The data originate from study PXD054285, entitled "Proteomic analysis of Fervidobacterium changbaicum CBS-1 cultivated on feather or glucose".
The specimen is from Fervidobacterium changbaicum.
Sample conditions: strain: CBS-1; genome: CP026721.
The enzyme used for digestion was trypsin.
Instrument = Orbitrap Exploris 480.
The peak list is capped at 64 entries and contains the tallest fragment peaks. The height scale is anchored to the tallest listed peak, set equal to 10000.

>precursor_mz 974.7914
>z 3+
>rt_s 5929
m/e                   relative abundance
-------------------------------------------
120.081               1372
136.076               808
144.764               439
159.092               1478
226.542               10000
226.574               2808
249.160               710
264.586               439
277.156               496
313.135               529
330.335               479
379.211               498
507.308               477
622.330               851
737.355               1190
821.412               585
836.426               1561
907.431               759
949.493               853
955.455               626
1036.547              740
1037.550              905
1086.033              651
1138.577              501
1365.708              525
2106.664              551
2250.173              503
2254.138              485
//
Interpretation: WSVM(+15.99)SFLEIGDFENNTSIVDDKGFR, 0.90
Elemental formula: C130H192N32O43S
Calculated monoisotopic mass: 2921.3542 Da
Mass error: -0.6 ppm
Matched intensity: 39%
Organism: Fervidobacterium changbaicum
Precursor neutral mass: 2921.352 Da
Assigned peaks: 120.081 (immonium F), 159.092 (immonium W), 379.211 (y3), 507.308 (y4), 622.330 (y5), 737.355 (y6), 821.412 (y14++), 836.426 (y7), 907.431 (y16++), 949.493 (y8), 955.455 (y17-NH3++), 1036.547 (y9), 1037.550 (y9 M+1), 1365.708 (y12)